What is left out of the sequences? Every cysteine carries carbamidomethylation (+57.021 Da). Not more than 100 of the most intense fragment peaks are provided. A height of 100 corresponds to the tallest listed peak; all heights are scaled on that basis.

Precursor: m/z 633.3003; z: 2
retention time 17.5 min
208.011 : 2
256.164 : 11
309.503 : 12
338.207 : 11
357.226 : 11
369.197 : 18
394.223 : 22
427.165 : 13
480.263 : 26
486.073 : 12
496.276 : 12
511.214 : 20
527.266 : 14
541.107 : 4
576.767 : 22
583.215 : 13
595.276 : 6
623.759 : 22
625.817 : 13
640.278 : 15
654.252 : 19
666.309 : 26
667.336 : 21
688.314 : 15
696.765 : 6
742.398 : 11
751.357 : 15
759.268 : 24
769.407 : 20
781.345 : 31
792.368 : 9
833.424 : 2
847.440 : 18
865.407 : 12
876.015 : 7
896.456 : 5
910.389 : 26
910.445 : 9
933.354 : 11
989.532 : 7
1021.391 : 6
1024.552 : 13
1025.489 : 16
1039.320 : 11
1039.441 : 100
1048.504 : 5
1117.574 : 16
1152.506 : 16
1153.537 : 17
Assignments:
m/z 1039.441: y9
m/z 781.345: y7
m/z 480.263: y4
m/z 666.309: y6
m/z 910.389: y8
m/z 576.767: y10(2+)
m/z 511.214: y9-H2O(2+)
m/z 1152.506: y10
m/z 338.207: b3-H2O
m/z 595.276: y5
Ranking:
- LIEEDADSFAR (very strong, 99%)
Mods: none
Molecular formula: C54H84N14O21
Theoretical neutral mass: 1264.5935 Da
Matched intensity: 37%
Cleavages seen: 7 of 10
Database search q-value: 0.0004
Observed mass: 1264.586 Da
Order not fixed by the main ion series: S8-R11

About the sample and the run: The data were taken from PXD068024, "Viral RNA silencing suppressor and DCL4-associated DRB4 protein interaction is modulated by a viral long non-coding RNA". This sample is of Nicotiana benthamiana origin. The protease used was trypsin.